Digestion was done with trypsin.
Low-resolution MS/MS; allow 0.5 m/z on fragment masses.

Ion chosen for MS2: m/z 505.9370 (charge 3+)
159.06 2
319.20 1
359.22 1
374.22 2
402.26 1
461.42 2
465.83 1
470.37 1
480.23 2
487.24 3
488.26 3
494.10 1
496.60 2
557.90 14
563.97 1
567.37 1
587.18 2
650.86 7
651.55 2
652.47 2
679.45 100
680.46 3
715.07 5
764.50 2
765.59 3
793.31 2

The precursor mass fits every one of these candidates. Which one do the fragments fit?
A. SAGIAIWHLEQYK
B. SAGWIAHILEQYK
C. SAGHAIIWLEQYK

SAGWIAHILEQYK, option B.

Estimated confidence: 99%
Fragment assignments:
mz,ion
402.26,b4
487.24,a5
557.90,y9++
567.37,y4
650.86,y10++
679.45,y11++
715.07,y12++